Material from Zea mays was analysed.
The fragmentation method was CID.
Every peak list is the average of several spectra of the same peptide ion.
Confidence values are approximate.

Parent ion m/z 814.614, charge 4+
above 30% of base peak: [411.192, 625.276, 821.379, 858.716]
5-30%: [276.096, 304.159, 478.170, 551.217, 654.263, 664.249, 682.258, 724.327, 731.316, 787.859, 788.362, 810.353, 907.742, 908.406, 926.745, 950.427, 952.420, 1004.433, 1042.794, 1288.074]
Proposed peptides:
1. MGSMAGFPGFEAHFVDLPDPAEMPPHADER [0.90]
Modifications: none
Explained intensity: 89%
Cleavages seen: 12 of 29
Residues the ladder does not order: M1-S3, P8-D16, P18-D19, P20-E22, P25-D28, E29-R30
Ions assigned: 821.379 y7, 625.276 y11^2, 858.716 y23^3, 411.192 y7^2, 724.327 y6, 926.745 y25^3, 731.316 y13^2, 950.427 y26^3, 478.170 b5, 952.420 y8, 276.096 b3, 304.159 y2, 682.258 b7, 664.249 b7-H2O, 810.353 precursor-NH3^4, 654.263 a7, 907.742 y24^3, 788.362 y14^2 isotope, 787.859 y14^2